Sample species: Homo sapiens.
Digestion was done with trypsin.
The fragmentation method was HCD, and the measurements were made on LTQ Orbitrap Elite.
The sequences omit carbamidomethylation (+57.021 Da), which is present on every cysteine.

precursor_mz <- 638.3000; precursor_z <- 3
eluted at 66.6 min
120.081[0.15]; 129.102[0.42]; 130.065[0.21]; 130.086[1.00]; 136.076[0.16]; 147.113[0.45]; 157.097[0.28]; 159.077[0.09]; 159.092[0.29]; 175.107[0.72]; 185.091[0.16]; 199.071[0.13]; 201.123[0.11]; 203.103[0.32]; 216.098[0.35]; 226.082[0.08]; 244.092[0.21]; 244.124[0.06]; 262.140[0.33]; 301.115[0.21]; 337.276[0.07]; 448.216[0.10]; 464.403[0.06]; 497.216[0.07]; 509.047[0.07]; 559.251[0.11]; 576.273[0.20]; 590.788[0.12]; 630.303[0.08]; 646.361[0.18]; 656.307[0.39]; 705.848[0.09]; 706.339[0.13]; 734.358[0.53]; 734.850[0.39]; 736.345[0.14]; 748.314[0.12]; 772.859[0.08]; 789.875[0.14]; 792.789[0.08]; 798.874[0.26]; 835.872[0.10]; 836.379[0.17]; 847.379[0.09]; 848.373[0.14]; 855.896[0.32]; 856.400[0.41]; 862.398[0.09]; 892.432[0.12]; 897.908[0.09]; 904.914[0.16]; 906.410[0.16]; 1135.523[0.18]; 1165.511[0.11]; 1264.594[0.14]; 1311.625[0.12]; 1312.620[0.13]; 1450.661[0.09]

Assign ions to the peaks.
y1 +K at 147.113 | y2 +D at 262.140 | y3 +W at 448.216 | y4 +Q at 576.273 | y6 +GD at 748.314 | y9^2+ +YRI at 590.788 | y10 +M at 1311.625 | y10^2+ at 656.307 | y11^2+ +V at 705.848 | y12^2+ +G at 734.358 | y13^2+ +E at 798.874 | y14^2+ +N at 855.896 | y15^2+ +T at 906.410 | b2 +TT at 203.103 | y1-H2O at 129.102 | y1-NH3 at 130.086 | y3-NH3^2+ at 216.098 | y4-NH3 at 559.251 | y12-NH3 at 1450.661 | y13-H2O^2+ at 789.875 | y14-NH3^2+ at 847.379 | y15-NH3^2+ at 897.908 | b2-H2O at 185.091 | a2 at 175.107 | int(GV) at 157.097 | int(NE-H2O) at 226.082 | int(NE) at 244.092 | int(NEG) at 301.115 | immonium Y at 136.076 | immonium W at 159.092 | y14^2+ M+1 at 856.400 | y10 M+1 at 1312.620

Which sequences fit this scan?
TTNEGVMYRIGDQWDK (secure)

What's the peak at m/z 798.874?
Ion: y13^2+. m/z: 798.874. Corresponds to the last 13 residues (EGVMYRIGDQWDK), charge 2+.

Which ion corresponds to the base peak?
You are looking at y1-NH3 at m/z 130.086, which corresponds to the last residue (K), charge 1+ after loss of ammonia.

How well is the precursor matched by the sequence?
m/z calculated: 638.3001. Resulting error: -0.2 ppm.